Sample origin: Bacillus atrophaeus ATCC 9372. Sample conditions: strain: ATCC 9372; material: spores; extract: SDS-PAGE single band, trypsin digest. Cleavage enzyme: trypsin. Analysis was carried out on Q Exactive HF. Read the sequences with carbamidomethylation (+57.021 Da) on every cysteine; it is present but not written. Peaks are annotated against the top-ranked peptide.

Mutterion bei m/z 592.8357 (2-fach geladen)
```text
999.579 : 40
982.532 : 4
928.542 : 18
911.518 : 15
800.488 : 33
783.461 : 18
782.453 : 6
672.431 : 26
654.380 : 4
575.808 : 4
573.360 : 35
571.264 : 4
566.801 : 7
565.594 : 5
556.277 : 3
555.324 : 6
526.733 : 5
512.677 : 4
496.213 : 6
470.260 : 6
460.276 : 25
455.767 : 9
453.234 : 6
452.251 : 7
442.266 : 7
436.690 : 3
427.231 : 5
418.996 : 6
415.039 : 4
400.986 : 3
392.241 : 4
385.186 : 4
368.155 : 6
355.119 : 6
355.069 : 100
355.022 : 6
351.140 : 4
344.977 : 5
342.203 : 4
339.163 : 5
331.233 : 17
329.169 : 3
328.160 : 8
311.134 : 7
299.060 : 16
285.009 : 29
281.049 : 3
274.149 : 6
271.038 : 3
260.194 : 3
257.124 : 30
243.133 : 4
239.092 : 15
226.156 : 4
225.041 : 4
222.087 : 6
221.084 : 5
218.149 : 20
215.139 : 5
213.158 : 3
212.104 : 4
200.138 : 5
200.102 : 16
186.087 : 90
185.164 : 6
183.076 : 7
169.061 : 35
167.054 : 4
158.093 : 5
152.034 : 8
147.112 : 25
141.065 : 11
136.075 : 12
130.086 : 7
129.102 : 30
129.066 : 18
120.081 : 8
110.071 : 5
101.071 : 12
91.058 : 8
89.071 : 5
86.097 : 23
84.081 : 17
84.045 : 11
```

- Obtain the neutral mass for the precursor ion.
  Evaluating 2 × (m/z − 1.00728) gives 1183.657 Da.

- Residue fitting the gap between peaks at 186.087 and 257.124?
  The interval measures 71.037 and matches alanine (A), residue mass 71.037.

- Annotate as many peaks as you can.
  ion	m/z
b2	186.087
y9	999.579
y5	573.360
b2-17	169.061
y7	800.488
b3	257.124
y1-18	129.102
y6	672.431
y1	147.112
y4	460.276
L/I immonium	86.097
y2	218.149
y7-17	783.461
y8	928.542
y3	331.233
K-17 immonium	84.081
int QA	200.102
y8-17	911.518
Q immonium	101.071
E-18 immonium	84.045
y8-18^2	455.767
int QAQ	328.160
y4-18	442.266
y1-17	130.086
int QVIE	470.260
b5-17	496.213
int VI-28	185.164
y10-18^2	555.324
b4-17	368.155
y2-18	200.138
a2	158.093
int AQQV	427.231
int IE-28	215.139
int VIE	342.203
b4	385.186
int IE	243.133
int VI	213.158

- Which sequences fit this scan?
  GQAQQVIELAK
Confidence: high

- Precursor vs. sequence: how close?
  theoretical_mz=592.8353; error=+0.6 ppm.

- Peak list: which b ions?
  b2, b3 and b4.